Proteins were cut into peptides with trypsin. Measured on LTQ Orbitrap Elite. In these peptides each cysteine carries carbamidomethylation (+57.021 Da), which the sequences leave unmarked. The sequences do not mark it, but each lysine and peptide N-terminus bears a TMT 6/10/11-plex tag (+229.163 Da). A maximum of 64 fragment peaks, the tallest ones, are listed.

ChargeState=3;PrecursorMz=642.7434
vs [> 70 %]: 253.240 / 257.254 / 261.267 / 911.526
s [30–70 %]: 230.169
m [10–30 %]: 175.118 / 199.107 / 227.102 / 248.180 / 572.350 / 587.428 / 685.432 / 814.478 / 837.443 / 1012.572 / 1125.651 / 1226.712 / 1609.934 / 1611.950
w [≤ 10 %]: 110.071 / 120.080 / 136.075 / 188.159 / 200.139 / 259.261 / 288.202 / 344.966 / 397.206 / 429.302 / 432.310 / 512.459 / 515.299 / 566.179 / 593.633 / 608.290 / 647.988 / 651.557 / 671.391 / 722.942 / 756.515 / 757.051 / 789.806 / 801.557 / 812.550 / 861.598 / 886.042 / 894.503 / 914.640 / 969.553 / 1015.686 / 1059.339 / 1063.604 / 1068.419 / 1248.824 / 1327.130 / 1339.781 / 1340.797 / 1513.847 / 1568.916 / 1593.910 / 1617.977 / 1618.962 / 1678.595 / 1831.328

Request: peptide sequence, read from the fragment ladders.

The uncharged mass of the precursor at m/z 642.7434 (3+) is 1925.208 Da.

y ladder, read from the C-terminal end, beginning with water plus a proton (19.018):
y1 175.118: +156.100 = R
y2 288.202: +113.084 = L/I
y? 572.350: +284.148 = a mass that would fit Q + R
y? 685.432: +113.082 = L/I
y? 814.478: +129.046 = E
y? 911.526: +97.048 = P
y? 1012.572: +101.046 = T
y? 1125.651: +113.079 = L/I
y? 1226.712: +101.061 = T
y? 1339.781: +113.069 = L/I
MH+ exceeds the last y ion by 586.43, corresponding to K(+229.16) with the terminal +229.16

Reading the b ions from the N-terminus, with a proton (1.007) as the start:
b1 587.428: +586.421 = K(+229.16) with the terminal +229.16
b3 801.557: +214.129 = a mass that would fit L/I + T
b4 914.640: +113.083 = L/I
b5 1015.686: +101.046 = T

Putting the steps together: KLTLTPEL{284.148}LR. This is not a full sequence. L stands for leucine or isoleucine, which have the same mass.

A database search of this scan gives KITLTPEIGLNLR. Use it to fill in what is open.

The gap of 284.148 is GLN, calculated 284.148.
Calculated mass 1925.208 Da; observed 1925.208 Da.

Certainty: 0.99
Marked peaks: y1 175.12, tag ion 230.17, y2 288.20, internal-PEIG 397.21, y5 572.35, b1 587.43, y6 685.43, b3 801.56, y7 814.48, y8-17 894.50, y8 911.53, b4 914.64, y9 1012.57, b5 1015.69, y10 1125.65, y11 1226.71, y12 1339.78